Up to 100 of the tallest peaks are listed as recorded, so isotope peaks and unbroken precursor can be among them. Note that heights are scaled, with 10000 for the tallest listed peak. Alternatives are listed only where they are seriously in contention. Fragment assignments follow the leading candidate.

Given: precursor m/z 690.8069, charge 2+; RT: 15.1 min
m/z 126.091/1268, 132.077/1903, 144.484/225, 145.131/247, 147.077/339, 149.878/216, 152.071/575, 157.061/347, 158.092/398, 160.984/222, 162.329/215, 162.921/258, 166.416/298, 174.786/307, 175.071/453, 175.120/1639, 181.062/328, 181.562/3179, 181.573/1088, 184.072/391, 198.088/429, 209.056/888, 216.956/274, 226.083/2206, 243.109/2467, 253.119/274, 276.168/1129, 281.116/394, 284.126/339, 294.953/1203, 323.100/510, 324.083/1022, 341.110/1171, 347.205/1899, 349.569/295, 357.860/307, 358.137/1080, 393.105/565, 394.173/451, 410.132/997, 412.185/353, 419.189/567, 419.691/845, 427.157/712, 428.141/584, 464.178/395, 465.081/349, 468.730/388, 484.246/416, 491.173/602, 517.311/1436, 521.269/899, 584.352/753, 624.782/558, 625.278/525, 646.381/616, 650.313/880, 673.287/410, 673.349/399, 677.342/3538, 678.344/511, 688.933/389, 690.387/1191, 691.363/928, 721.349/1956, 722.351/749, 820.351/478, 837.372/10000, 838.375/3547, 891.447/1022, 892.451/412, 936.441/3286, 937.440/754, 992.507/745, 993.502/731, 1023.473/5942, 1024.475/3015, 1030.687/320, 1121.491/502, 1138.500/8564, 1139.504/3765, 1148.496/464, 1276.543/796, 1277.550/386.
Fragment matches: 126.091 -> imm K(ac)-NH3 | 158.092 -> y1-NH3 | 175.120 -> y1 | 226.083 -> b2-NH3 | 243.109 -> b2 | 276.168 -> y2 | 341.110 -> b3-NH3 | 347.205 -> y3 | 358.137 -> b3 | 419.189 -> y6^2 | 427.157 -> b4-H2O | 428.141 -> b4-NH3 | 491.173 -> int(C[Carbamidomethyl]C[Carbamidomethyl]K[Acetyl]) | 517.311 -> y4 | 624.782 -> y10-H2O^2 | 625.278 -> y10-H2O^2 isotope | 677.342 -> y5 | 678.344 -> y5 isotope | 820.351 -> y6-NH3 | 837.372 -> y6 | 838.375 -> y6 isotope | 936.441 -> y7 | 937.440 -> y7 isotope | 1023.473 -> y8 | 1024.475 -> y8 isotope | 1138.500 -> y9 | 1139.504 -> y9 isotope
Proposed sequence: NQDSVC[Carbamidomethyl]C[Carbamidomethyl]K[Acetyl]ATR, probability 0.99
Mods: carbamidomethylation on C6, carbamidomethylation on C7 and acetylation on K8
Formula: C52H89N19O21S2
Theoretical neutral mass: 1379.5922 Da
Explained intensity: 63%
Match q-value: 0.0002
Protein: ADIPOR-like receptor IZH1 (IZH1, Q03419)
Location: 10-20
Measured neutral mass: 1379.599 Da
Order not shown by the fragments: N1-Q2

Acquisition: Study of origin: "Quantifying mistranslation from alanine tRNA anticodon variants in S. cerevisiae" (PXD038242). Source organism: Saccharomyces cerevisiae. Experimental condition: material: cells; medium: medium lacking leucine and uracil. Digested with trypsin. The mass spectrometer used was Orbitrap Eclipse, with HCD as the fragmentation method.